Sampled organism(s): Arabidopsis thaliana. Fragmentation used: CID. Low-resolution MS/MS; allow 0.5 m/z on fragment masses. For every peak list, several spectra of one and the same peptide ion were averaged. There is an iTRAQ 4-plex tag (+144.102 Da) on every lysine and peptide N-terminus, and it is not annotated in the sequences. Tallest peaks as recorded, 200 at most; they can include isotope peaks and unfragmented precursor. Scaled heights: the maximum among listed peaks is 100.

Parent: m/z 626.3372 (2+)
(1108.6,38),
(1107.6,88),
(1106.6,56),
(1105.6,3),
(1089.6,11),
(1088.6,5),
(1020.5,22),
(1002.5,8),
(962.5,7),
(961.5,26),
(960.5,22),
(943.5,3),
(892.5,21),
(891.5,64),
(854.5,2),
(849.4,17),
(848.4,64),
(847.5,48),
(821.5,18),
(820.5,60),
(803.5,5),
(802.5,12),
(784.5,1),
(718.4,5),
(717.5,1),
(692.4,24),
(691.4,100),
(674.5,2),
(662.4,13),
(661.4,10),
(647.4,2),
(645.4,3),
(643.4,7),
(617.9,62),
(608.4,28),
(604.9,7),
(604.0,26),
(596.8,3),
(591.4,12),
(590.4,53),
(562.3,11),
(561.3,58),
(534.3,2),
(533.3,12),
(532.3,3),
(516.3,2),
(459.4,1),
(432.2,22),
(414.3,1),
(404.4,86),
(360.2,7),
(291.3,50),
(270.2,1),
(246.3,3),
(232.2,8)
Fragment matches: y1 at 291.3; y2 at 404.4; y3 at 533.3; y4 at 590.4; y5 at 691.4; y6 at 820.5; y7 at 891.5; y8 at 1020.5; b1 at 232.2; b3 at 432.2; b4 at 561.3; b5 at 662.4; b7 at 848.4; b8 at 961.5; y5-NH3 at 674.5; y6-H2O at 802.5; y8-H2O at 1002.5; b3-H2O at 414.3; b5-NH3 at 645.4; b8-H2O at 943.5; y3+i at 534.3; b4+i at 562.3; y4+i at 591.4; y5+i at 692.4; y6+i at 821.5; b7+i at 849.4; y7+i at 892.5; b8+i at 962.5
Likeliest peptide: SQ[Deamidated]AETGEIK
Posterior probability: 99%
Other candidates: none
PTMs: deamidation on Q2
Elemental formula: C47[13C]6H90N12[15N]2O20
Source protein: Ribulose bisphosphate carboxylase large chain (rbcL, O03042)
Residues: 228-236
Stretches of unproven order: none